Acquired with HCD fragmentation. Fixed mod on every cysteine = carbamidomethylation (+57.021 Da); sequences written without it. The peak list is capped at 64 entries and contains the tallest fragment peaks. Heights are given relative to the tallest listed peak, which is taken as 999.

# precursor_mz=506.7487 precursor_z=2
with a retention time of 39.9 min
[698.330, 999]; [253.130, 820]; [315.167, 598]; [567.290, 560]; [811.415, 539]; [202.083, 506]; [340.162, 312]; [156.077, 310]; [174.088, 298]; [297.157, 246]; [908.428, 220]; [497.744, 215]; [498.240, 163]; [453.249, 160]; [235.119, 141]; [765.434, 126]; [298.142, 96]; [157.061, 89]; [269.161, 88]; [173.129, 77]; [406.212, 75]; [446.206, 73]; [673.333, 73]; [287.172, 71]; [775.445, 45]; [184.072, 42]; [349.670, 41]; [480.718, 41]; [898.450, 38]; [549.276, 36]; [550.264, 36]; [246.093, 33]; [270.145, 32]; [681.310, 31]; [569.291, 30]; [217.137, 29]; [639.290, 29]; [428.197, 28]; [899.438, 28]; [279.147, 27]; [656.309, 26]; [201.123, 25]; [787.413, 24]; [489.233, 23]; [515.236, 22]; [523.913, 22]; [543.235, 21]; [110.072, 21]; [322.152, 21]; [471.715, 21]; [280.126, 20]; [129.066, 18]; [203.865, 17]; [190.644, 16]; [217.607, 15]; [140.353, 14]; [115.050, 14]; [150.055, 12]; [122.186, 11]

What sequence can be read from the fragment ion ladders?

The precursor at m/z 506.7487 with charge 2+ has a neutral mass of 1011.483 Da.

Here is the y series, read from the C-terminus and starting from water plus a proton (19.018):
y1 156.077: +137.059 = H
y2 253.130: +97.053 = P
y3 340.162: +87.032 = S
y4 453.249: +113.087 = L/I
y5 567.290: +114.041 = N
y6 698.330: +131.040 = M
y7 811.415: +113.085 = L/I
y8 898.450: +87.035 = S
From the last y ion to the intact peptide (MH+): 114.04 = N

b ladder as read from the N-terminus, with a proton (1.007) as the base:
b2 202.083: +201.076 = possibly N + S
b3 315.167: +113.084 = L/I
b4 446.206: +131.039 = M
b6 673.333: +227.127 = possibly A + R, or L/I + N, or Q + V
End of the b ladder to MH+ - H2O: 321.15 = a gap, left open

For the matched peptide, NSLMNLSPH, the calculated mass is 1011.481 Da. The mass differences alone cannot distinguish L from I.

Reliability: secure
Peak identities: immonium H 110.072; y_1 156.077; SL-CO internal 173.129; a_2 174.088; b_2-H2O 184.072; SL internal 201.123; b_2 202.083; y_2-H2O 235.119; MN internal 246.093; y_2 253.130; a_3 287.172; b_3-H2O 297.157; b_3-NH3 298.142; b_3 315.167; y_3-H2O 322.152; y_3 340.162; y_6^2 349.670; y_7^2 406.212; b_4-H2O 428.197; b_4 446.206; y_4 453.249; precursor-H2O^2 497.744; precursor-NH3^2 498.240; y_5-H2O 549.276; y_5-NH3 550.264; y_5 567.290; b_6-NH3 656.309; b_6 673.333; y_6-NH3 681.310; y_6 698.330; y_7 811.415; y_8 898.450